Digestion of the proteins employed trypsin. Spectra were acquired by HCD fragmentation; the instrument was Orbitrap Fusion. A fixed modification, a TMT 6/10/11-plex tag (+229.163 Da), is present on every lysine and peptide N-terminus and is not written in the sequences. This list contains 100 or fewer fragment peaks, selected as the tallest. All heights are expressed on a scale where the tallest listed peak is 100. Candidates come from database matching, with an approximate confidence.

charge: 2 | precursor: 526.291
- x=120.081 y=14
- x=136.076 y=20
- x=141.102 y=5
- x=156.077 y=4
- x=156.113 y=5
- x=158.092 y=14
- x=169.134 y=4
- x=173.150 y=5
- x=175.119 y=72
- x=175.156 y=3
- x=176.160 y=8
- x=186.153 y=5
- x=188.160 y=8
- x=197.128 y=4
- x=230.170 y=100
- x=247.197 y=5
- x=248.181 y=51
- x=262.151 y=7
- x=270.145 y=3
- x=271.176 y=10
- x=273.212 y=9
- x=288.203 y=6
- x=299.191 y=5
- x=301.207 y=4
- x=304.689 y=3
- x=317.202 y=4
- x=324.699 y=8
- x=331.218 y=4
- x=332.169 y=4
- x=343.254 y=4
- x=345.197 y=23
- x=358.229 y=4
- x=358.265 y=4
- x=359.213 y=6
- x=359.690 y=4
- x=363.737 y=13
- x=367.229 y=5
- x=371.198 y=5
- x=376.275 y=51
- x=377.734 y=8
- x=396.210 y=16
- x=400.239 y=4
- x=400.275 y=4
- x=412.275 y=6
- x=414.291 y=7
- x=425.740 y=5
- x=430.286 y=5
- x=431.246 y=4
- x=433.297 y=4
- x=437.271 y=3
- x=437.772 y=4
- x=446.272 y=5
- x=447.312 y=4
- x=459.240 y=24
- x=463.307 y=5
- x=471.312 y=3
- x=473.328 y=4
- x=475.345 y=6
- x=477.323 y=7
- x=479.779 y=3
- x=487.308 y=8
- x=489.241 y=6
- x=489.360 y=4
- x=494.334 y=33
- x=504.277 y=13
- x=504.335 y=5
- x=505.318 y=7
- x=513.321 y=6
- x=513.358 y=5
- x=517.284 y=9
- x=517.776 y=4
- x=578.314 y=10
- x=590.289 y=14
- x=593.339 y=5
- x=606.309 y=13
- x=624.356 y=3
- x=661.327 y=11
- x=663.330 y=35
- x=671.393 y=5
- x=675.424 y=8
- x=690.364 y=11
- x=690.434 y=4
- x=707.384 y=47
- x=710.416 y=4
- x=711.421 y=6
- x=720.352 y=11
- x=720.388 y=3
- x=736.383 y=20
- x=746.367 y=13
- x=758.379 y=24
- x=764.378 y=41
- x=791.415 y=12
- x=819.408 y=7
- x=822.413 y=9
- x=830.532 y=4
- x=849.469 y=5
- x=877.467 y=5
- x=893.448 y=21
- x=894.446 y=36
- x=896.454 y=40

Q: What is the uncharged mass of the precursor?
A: M = (m/z − 1.00728) × 2 = 1050.567 Da.

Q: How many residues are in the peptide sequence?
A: Length: 7 residues.

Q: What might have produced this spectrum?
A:
  DNFGTLR (confidence 0.99)

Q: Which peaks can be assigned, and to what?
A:
- intact tag, 230.170
- y1, 175.119
- y6, 707.384
- b5, 764.378
- b4, 663.330
- b2, 459.240
- b1, 345.197
- a5, 736.383
- y1-NH3, 158.092
- immonium F, 120.081
- b5-H2O, 746.367
- b3, 606.309
- y6-NH3, 690.364
- y2-NH3, 271.176
- a3, 578.314
- precursor-H2O(2+), 517.284
- y2, 288.203
- a6, 849.469
- b6, 877.467
- y5, 593.339
- y4, 446.272
- a2, 431.246
- precursor-NH3(2+), 517.776
- a1, 317.202

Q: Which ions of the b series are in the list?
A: b1, b2, b3, b4, b5 and b6.

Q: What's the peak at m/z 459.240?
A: The peak at m/z 459.240 is the ion b2, which here means the first 2 residues (DN), charge 1+.

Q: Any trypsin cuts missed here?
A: No missed cleavages.

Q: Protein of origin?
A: Semaphorin-1A (Sema1a, Q24322), residues 788 to 794.